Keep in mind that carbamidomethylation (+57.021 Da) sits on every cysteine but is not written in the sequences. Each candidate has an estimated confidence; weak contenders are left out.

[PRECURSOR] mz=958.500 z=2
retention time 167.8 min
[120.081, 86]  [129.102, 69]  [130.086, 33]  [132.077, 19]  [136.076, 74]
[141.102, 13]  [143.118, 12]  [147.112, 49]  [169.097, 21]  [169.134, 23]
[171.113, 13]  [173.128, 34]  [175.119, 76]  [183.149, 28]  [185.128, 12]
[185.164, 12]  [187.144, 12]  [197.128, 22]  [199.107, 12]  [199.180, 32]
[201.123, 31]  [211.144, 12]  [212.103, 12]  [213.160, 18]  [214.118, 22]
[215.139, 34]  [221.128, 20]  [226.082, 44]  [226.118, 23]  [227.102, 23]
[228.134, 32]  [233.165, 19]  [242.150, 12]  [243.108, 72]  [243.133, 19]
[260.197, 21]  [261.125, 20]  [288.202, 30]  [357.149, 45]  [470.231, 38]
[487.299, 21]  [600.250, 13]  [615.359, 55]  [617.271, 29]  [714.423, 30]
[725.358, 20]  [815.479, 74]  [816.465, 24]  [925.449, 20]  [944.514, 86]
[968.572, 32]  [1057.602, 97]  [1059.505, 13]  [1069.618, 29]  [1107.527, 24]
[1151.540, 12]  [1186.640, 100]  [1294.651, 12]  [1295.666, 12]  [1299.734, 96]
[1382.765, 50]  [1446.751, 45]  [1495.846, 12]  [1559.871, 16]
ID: NQNLM[Oxidation]LELETVQQALR (high)
PTMs: oxidation on M5
Calculated mass: 1914.9833 Da
From protein: Centromere protein F (CENPF, P49454)
Taxon: Homo sapiens
Order taken from the database: N1-Q2, Q13-A14
Annotation: 173.13 int(TV-CO); 175.12 y1; 185.13 int(AL); 201.12 int(TV); 215.14 int(LE-CO); 226.08 b2-NH3; 228.13 int(NL); 243.11 b2; 243.13 int(LE); 261.13 int(LM[Oxidation]); 288.20 y2; 357.15 b3; 470.23 b4; 487.30 y4; 600.25 b5-NH3; 615.36 y5; 617.27 b5; 714.42 y6; 815.48 y7; 944.51 y8; 1057.60 y9; 1186.64 y10; 1299.73 y11; 1382.77 y12-CH4SO; 1446.75 y12; 1495.85 y13-CH4SO; 1559.87 y13

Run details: Source organism: Homo sapiens. Experimental condition: run type: fraction series; strain: HEK293; material: cells; dose: 250 µg peptide; fraction: 03. Protein cleavage by trypsin. For these spectra the fragmentation method was HCD.